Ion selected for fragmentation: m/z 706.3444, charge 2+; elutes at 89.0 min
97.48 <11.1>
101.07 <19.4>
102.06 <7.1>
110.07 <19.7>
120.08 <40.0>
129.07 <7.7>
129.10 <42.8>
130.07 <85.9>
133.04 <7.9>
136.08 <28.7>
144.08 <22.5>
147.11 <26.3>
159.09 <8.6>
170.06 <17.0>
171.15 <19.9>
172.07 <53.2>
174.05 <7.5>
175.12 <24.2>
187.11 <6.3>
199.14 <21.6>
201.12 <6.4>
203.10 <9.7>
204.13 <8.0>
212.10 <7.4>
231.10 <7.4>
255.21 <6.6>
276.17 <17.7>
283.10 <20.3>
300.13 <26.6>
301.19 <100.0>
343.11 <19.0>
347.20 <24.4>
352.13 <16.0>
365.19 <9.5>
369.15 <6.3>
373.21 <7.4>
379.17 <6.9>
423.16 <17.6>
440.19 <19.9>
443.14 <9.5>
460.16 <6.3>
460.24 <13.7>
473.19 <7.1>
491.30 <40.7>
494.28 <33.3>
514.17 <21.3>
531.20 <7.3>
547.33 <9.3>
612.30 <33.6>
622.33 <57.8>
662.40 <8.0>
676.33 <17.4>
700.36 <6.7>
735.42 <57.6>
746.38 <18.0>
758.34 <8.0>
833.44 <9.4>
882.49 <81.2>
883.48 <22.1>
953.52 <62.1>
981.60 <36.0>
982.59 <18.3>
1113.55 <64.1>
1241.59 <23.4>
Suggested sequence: [+42.0106]-QQC[+57.0215]AFIQFATR (prob. 99%)
Elemental formula: C62H94N18O18S
Error: +2.0 ppm
Share of listed intensity explained: 35%
Backbone bonds with an ion: 9 of 10
Protein: Pre-mRNA-splicing factor RBM22 (RBM22, Q9NW64)
Organism: Homo sapiens
Fragment ions: 101.07 (imm Q), 120.08 (imm F), 133.04 (imm C(cam)), 175.12 (y1), 276.17 (y2), 347.20 (y3), 494.28 (y4), 612.30 (y10-H2O^2), 622.33 (y5), 735.42 (y6), 882.49 (y7), 953.52 (y8), 1113.55 (y9)

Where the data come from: The sample was prepared from Homo sapiens. Sample details: strain: U2OS; treatment: hydroxyurea; time: 24 h; extract: His10-SUMO-2 conjugate purification (denaturing). Protease: trypsin. The fragments were produced by HCD.